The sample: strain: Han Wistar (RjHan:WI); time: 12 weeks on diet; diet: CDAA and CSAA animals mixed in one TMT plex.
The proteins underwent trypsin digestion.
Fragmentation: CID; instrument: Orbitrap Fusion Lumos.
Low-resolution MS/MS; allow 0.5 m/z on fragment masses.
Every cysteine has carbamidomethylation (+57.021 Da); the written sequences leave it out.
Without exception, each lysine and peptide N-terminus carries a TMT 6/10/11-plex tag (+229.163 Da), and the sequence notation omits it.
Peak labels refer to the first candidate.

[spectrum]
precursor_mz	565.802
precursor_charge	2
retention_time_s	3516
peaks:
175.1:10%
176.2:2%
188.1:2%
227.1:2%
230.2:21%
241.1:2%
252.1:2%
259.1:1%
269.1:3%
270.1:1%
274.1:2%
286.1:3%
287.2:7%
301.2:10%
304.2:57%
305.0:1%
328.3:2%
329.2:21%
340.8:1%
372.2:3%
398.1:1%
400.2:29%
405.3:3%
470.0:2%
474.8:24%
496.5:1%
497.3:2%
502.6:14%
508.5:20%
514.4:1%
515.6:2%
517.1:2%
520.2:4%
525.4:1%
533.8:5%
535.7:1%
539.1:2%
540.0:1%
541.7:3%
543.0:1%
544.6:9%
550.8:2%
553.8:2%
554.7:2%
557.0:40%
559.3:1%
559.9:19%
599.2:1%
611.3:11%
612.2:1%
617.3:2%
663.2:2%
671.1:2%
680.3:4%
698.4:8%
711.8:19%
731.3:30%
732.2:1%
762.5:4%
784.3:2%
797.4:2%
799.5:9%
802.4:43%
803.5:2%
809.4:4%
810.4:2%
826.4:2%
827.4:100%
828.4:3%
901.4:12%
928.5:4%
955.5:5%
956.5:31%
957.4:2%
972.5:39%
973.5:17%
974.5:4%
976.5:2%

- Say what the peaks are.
  175.1 (y1), 304.2 (y2), 520.2 (y4), 731.3 (y6), 802.4 (y7), 329.2 (b1), 400.2 (b2), 611.3 (b4), 698.4 (b5), 827.4 (b6), 956.5 (b7), 286.1 (y2-H2O), 287.2 (y2-NH3), 680.3 (b5-H2O), 809.4 (b6-H2O), 301.2 (a1), 372.2 (a2), 799.5 (a6), 928.5 (a7), 557.0 (precursor-H2O²⁺), 612.2 (b4 iso1), 732.2 (y6 iso1), 803.5 (y7 iso1), 828.4 (b6 iso1), 957.4 (b7 iso1)

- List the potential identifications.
  - VAPNSEER 0.99

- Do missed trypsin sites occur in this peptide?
  Count: 0.

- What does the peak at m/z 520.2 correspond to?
  m/z 520.2 = y4; the last 4 residues (SEER), charge 1+.